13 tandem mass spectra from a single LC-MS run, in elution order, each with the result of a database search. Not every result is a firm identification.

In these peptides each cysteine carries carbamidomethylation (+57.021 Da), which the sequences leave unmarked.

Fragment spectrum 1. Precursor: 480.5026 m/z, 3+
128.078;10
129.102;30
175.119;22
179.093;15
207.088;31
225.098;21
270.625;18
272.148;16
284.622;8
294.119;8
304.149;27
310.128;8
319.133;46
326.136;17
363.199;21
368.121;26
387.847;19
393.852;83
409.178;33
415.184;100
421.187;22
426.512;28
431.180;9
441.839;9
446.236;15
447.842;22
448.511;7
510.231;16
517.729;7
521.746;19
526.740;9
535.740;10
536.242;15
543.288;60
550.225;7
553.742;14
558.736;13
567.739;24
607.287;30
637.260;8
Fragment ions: y1 (175.119); y3 (363.199); y4 (510.231); y5 (607.287); y5^2+ (304.149); b2 (225.098); y4-64 (446.236); y5-64 (543.288); y5-64^2+ (272.148); b2-18 (207.088); b4-98 (431.180); b5-98^2+ (284.622); b6-98^2+ (368.121); precursor-98^3+ (447.842)
Candidate: HSHS[Phospho]HS[Phospho]PM[Oxidation]STR (prob. 85%); alternatively HS[Phospho]HSHS[Phospho]PM[Oxidation]STR (prob. 15%)
Formula: C50H80N20O24P2S | Protein match: Transformer-2 protein homolog beta (TRA2B, P62995) | Residues: 94-104

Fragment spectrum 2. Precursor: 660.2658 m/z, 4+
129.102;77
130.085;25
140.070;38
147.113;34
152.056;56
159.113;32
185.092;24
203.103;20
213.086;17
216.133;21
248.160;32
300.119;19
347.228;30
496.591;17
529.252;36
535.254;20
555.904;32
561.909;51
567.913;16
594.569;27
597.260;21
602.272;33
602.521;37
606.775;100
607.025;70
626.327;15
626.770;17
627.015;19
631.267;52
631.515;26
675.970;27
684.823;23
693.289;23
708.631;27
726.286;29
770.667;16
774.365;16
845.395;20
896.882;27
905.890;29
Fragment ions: y1 (147.113); y2 (248.160); y3 (347.228); y1-18 (129.102); y1-17 (130.085); y7-98 (774.365); y8-98 (845.395); y12-98^2+ (684.823); b2-18 (213.086); b3-18 (300.119); a2 (203.103)
Candidate: ETSVS[Phospho]KEDTDHEEKAS[Phospho]NEDVTK (prob. 30%); alternatively ETS[Phospho]VSKEDTDHEEKAS[Phospho]NEDVTK (prob. 25%); alternatively ET[Phospho]SVSKEDTDHEEKAS[Phospho]NEDVTK (prob. 20%); alternatively ETSVSKEDT[Phospho]DHEEKAS[Phospho]NEDVTK (prob. 10%)
Protein match: PC4 and SFRS1-interacting protein (PSIP1, O75475) | Residues: 114-135

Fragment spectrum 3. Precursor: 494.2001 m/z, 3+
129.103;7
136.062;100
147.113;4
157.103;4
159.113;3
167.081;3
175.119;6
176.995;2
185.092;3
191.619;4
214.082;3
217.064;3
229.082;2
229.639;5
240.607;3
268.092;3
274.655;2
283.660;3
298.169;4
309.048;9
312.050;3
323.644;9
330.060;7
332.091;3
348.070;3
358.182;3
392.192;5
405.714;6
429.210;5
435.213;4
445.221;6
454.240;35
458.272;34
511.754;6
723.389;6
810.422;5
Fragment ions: y1 (175.119); y4 (458.272); y4^2+ (229.639); y5^2+ (298.169); y7 (723.389); y8 (810.422); y8^2+ (405.714); y9^2+ (454.240); y10^2+ (511.754); b3-98 (214.082)
Candidate: SGS[Phospho]M[Oxidation]DPSGAHPSVR (prob. 50%); alternatively S[Phospho]GSM[Oxidation]DPSGAHPSVR (prob. 45%)
Protein match: KH domain-containing, RNA-binding, signal transduction-associated protein 1 (KHDRBS1, Q07666) | Residues: 18-31

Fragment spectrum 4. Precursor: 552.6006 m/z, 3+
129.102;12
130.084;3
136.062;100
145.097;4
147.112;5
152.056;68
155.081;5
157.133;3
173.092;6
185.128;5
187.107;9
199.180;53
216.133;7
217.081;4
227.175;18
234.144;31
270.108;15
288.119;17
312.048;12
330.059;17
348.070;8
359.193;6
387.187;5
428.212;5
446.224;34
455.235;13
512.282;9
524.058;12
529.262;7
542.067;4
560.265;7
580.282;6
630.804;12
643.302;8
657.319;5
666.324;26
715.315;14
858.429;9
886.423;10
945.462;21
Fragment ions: y1 (147.112); y2 (234.144); y4 (446.224); y13^2+ (715.315); b2 (227.175); y1-18 (129.102); y1-17 (130.084); y2-18 (216.133); y4-18 (428.212); y5-98 (529.262); y6-98 (643.302); y8-98 (858.429); y9-98 (945.462); y11-98^2+ (580.282); y12-98^2+ (630.804); y13-98^2+ (666.324); a2 (199.180); int(AT-28) (145.097); int(AT-18) (155.081); int(LA-28) (157.133); int(AT) (173.092); int(LA) (185.128); int(VS) (187.107); int(TD) (217.081); int(ATD-18) (270.108); int(ATD) (288.119); int(ATDV) (387.187)
Candidate: ILATDVSSKNT[Phospho]PDSK (prob. 95%)
Formula: C66H115N18O29P | Protein match: Centromere protein C (CENPC, Q03188) | Residues: 120-134

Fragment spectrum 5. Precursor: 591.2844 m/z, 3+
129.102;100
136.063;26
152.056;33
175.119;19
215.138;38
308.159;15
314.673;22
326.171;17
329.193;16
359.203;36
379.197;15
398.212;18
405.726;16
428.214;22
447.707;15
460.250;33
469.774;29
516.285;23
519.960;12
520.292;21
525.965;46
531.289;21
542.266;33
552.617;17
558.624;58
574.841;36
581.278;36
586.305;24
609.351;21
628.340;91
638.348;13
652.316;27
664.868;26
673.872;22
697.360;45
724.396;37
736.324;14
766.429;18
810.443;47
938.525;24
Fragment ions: y1 (175.119); y3 (359.203); y4 (460.250); y5 (531.289); y6 (628.340); y6^2+ (314.673); b6 (736.324); y7-98 (697.360); y8-98 (810.443); y8-98^2+ (405.726); y9-98^2+ (469.774); y11-98^2+ (574.841); b4-98 (428.214); b6-98 (638.348); precursor-98^3+ (558.624)
Candidate: KTES[Phospho]PIKLS[Phospho]PATPSR (prob. 80%); alternatively KT[Phospho]ESPIKLS[Phospho]PATPSR (prob. 15%)
Protein match: ATPase MORC2 (MORC2, Q9Y6X9) | Residues: 722-736

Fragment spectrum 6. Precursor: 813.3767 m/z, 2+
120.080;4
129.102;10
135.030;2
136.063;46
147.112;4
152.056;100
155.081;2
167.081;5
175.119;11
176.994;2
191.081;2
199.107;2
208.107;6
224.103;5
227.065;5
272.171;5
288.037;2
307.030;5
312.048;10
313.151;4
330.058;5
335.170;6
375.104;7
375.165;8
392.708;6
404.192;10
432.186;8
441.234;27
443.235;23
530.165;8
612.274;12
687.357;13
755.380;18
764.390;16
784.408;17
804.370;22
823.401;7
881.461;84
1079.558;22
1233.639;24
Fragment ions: y1 (175.119); y4 (443.235); y6 (687.357); y7 (784.408); y7^2+ (392.708); y8 (881.461); y8^2+ (441.234); y10 (1079.558); y12 (1233.639); b2-18 (208.107); b3-18 (375.104); b5-17 (530.165); precursor-98^2+ (764.390); precursor-18^2+ (804.370); int(PG) (155.081); int(PT) (199.107); F immonium (120.080)
Candidate: QPS[Phospho]PGPTPPPFPGNR (prob. 99%)
Formula: C70H105N20O23P | Protein match: WAS/WASL-interacting protein family member 1 (WIPF1, O43516) | Residues: 212-226

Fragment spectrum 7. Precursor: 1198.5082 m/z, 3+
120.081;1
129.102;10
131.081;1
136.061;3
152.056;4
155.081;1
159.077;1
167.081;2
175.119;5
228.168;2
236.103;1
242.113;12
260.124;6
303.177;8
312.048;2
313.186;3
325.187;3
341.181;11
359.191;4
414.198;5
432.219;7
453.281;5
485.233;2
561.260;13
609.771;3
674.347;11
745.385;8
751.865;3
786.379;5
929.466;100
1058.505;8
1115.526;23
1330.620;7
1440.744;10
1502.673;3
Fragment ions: y1 (175.119); y2 (303.177); y3 (432.219); y4 (561.260); y5 (674.347); y6 (745.385); y8 (929.466); y9 (1058.505); y10 (1115.526); y12 (1330.620); y14 (1502.673); b2 (159.077); b3 (260.124); b4 (359.191); b3-18 (242.113); b4-18 (341.181); b16-98 (1440.744); a2 (131.081); int(PG) (155.081); int(VK) (228.168); int(PGAV) (325.187); F immonium (120.081)
Candidate: SATVKPGAVGAGEFVS[Phospho]PCES[Phospho]GDNTGEPSALEEQR (prob. 85%)
Formula: C142H227N41O62P2S | Protein match: TP53-binding protein 1 (TP53BP1, Q12888) | Residues: 1686-1719

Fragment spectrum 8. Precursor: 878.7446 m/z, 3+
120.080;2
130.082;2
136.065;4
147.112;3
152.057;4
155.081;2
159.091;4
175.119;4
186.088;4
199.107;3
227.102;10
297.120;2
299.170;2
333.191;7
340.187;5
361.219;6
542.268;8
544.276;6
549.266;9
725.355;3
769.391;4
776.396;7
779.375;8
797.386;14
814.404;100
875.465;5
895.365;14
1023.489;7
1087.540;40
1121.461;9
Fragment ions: y1 (147.112); y2 (333.191); y4 (549.266); y6 (776.396); y7 (875.465); y9 (1087.540); y9^2+ (544.276); b8 (895.365); b10 (1121.461); b5-98 (542.268); b8-98 (797.386); b10-98 (1023.489); b14-98^2+ (725.355); int(GQ) (186.088); int(PE-28) (199.107); int(PE) (227.102); int(LGQ) (299.170); int(PEL) (340.187); W immonium (159.091)
Candidate: RQSST[Phospho]PSAPELGQQPDVNISEWK (prob. 45%); alternatively RQSS[Phospho]TPSAPELGQQPDVNISEWK (prob. 20%); alternatively RQS[Phospho]STPSAPELGQQPDVNISEWK (prob. 15%); alternatively RQSSTPS[Phospho]APELGQQPDVNISEWK (prob. 10%)
Protein match: Phosphorylase b kinase regulatory subunit beta (PHKB, Q93100) | Residues: 698-720

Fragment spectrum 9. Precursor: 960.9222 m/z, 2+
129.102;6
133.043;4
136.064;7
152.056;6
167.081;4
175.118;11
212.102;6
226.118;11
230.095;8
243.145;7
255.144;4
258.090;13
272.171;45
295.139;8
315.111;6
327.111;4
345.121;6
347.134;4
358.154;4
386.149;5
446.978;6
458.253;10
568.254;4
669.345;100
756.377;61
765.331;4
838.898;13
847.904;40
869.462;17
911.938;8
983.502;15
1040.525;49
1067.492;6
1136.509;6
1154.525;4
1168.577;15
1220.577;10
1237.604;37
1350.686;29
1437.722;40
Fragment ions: y1 (175.118); y2 (272.171); y3 (458.253); y5 (669.345); y6 (756.377); y7 (869.462); y8 (983.502); y9 (1040.525); y10 (1168.577); b3 (226.118); b4 (386.149); y2-17 (255.144); y11-98 (1237.604); y12-98 (1350.686); y13-98 (1437.722); y15-98^2+ (847.904); b6-18 (568.254); b11-98 (1067.492); b12-98 (1154.525); a4 (358.154); precursor-98^2+ (911.938); int(PN) (212.102); int(PC-28) (230.095); int(PC) (258.090); int(GPC) (315.111); int(PCS-18) (327.111); int(PCS) (345.121); C(cam) immonium (133.043)
Candidate: AGPCSLS[Phospho]QGNLSPNWPR (prob. 99%)
Formula: C78H122N25O28PS | Protein match: Rho GTPase-activating protein 6 (ARHGAP6, O43182) | Residues: 766-782

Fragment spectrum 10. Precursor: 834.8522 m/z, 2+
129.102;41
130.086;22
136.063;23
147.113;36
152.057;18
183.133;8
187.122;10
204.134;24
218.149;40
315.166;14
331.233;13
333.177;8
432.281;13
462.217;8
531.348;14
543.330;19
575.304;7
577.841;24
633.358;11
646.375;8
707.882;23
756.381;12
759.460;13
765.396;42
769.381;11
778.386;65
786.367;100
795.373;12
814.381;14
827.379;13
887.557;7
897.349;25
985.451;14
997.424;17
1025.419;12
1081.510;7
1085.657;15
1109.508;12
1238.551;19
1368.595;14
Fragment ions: y1 (147.113); y2 (204.134); y3 (333.177); y4 (462.217); y5 (575.304); y1-18 (129.102); y1-17 (130.086); y3-18 (315.166); b7-98 (897.349); b9-98 (1109.508); b10-98 (1238.551)
Candidate: RMYS[Phospho]FDDVLEEGK (prob. 99%)
Formula: C69H106N17O27PS | Protein match: LIM domain only protein 7 (LMO7, Q8WWI1) | Residues: 802-814

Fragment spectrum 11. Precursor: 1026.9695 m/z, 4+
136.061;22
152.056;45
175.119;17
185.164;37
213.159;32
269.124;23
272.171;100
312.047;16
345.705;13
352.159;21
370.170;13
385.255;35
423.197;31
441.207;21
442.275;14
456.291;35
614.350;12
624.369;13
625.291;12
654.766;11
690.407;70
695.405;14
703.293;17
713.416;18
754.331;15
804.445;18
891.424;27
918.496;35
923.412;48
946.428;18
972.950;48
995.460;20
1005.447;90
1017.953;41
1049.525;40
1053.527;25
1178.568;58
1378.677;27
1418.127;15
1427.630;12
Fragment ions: y1 (175.119); y2 (272.171); y3 (385.255); y4 (456.291); y6 (690.407); y6^2+ (345.705); y7 (804.445); y8 (918.496); y9 (1049.525); y10 (1178.568); y12 (1378.677); b2 (213.159); b8 (713.416); y27-98^2+ (1427.630); b7-18 (624.369); b8-18 (695.405); a2 (185.164); int(PGN) (269.124); int(PGNT) (370.170); int(PGNTA) (441.207)
Candidate: IVVGSSVAPGNTAPS[Phospho]PSSPTS[Phospho]PTSDATTSLEMNNPHAIPR (prob. 10%); alternatively IVVGSSVAPGNTAPS[Phospho]PSS[Phospho]PTSPTSDATTSLEMNNPHAIPR (prob. 10%); alternatively IVVGSSVAPGNTAPSPSS[Phospho]PTS[Phospho]PTSDATTSLEMNNPHAIPR (prob. 10%); alternatively IVVGSSVAPGNTAPS[Phospho]PSSPTSPTS[Phospho]DATTSLEMNNPHAIPR (prob. 5%)

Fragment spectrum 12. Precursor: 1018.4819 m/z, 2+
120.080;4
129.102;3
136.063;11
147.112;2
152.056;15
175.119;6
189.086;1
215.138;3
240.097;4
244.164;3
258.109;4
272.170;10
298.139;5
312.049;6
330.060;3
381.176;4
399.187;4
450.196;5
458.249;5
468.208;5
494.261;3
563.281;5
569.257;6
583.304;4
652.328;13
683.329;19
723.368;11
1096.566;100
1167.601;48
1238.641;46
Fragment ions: y1 (175.119); y2 (272.170); y3 (458.249); y5 (652.328); y6 (723.368); y9 (1096.566); y10 (1167.601); y11 (1238.641); b2 (189.086); b3-98 (258.109); int(TL) (215.138)
Candidate: TSS[Phospho]LDTLAAPYLAGHWPR (prob. 75%); alternatively TSSLDT[Phospho]LAAPYLAGHWPR (prob. 15%); alternatively TS[Phospho]SLDTLAAPYLAGHWPR (prob. 5%)
Protein match: Protein FAM117B (FAM117B, Q6P1L5) | Residues: 218-235

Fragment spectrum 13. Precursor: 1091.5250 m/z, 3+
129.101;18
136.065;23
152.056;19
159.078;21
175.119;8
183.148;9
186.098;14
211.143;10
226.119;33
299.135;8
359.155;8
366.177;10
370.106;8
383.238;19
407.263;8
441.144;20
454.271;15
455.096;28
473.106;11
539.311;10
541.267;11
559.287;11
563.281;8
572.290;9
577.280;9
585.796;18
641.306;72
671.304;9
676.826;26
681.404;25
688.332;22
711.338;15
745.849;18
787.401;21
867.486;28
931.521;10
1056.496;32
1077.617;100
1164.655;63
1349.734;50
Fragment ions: y3 (383.238); y4 (454.271); y6 (681.404); y7 (867.486); y9 (1077.617); y9^2+ (539.311); y10 (1164.655); y12 (1349.734); b5 (559.287); b6 (688.332); b7 (787.401); y1-18 (129.101); b5-18 (541.267); b6-17 (671.304); b10-98 (1056.496); int(AS) (159.078); int(PL-28) (183.148); int(PL) (211.143); int(PQ) (226.119); int(PSN) (299.135)
Candidate: FPSNLEVEAS[Phospho]PQASSAEVNASPLWNLAHVK (prob. 80%)

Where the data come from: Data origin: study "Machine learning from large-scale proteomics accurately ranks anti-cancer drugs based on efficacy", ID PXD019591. Origin (species): Homo sapiens. Urea lysis, trypsin digestion, Oasis HLB desalting, TiO2 phosphopeptide enrichment; LC-MS/MS on Dionex UltiMate 3000 with Q Exactive Plus, 60 min gradient, data-dependent HCD acquisition. Sample details: material: cancer cell line. Proteins were digested with trypsin. Instrument used: Q Exactive Plus.